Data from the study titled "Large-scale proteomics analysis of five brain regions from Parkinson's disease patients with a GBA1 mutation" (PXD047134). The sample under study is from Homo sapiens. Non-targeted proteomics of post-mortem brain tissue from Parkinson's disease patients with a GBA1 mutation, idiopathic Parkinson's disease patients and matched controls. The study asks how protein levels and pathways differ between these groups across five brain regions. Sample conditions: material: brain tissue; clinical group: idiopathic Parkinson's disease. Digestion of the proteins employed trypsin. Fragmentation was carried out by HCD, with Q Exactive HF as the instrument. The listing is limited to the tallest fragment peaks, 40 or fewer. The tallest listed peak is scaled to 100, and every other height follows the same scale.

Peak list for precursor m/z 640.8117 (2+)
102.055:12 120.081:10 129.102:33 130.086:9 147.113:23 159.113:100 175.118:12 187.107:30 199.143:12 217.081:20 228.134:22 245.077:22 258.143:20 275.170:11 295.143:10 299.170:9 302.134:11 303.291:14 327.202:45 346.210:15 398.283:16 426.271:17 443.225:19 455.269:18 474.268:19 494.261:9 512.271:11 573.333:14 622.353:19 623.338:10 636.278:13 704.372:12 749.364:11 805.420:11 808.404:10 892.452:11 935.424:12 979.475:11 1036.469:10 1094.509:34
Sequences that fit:
1) SVN[+0.9840]SSTMVAQQK (prob. 99%)
Mods: deamidation on N3
Chemical formula: C51H89N15O21S
Calculated mass: 1279.6078 Da
Observed mass: 1279.609 Da
Stretches of unproven order: S1-V2, A9-Q10
Interpreted peaks: 147.113 y1, 275.170 y2, 474.268 y4, 573.333 y5, 704.372 y6, 805.420 y7, 892.452 y8, 979.475 y9, 1094.509 y10, 187.107 b2, 302.134 b3, 129.102 y1-H2O, 130.086 y1-NH3, 258.143 y2-NH3, 159.113 a2, 299.170 internal-VAQ